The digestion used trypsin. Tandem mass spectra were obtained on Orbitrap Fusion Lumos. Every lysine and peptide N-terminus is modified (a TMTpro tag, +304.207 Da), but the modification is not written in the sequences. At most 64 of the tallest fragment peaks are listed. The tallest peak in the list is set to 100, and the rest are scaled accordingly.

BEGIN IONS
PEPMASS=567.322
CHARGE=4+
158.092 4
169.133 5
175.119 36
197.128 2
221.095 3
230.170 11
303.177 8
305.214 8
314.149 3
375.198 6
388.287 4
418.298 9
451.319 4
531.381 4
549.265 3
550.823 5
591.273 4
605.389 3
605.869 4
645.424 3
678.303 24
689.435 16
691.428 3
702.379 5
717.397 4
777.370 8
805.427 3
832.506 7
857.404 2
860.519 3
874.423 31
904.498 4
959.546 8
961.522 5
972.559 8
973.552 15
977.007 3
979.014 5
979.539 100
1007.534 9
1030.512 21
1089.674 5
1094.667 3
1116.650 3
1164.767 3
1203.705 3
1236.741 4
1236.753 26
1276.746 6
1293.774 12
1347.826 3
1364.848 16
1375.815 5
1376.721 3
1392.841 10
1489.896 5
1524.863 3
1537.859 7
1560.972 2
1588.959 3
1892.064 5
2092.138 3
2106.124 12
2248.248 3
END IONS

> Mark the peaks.
- y(1), 175.119
- y(3), 375.198
- y(5), 591.273
- y(6), 678.303
- y(7), 777.370
- y(8), 874.423
- y(10), 1030.512
- b(5), 1236.753
- b(6), 1293.774
- b(7), 1392.841
- b(8), 1489.896
- b(9), 1588.959
- b(12), 1892.064
- b(14), 2092.138
- y(1)-NH3, 158.092
- y(8)-NH3, 857.404
- b(6)-NH3, 1276.746
- b(7)-NH3, 1375.815
- a(7), 1364.848
- a(9), 1560.972
- internal VP-CO, 169.133
- internal VP, 197.128
- intact tag, 305.214

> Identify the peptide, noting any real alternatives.
RLDKDGVPVSSEAER, secure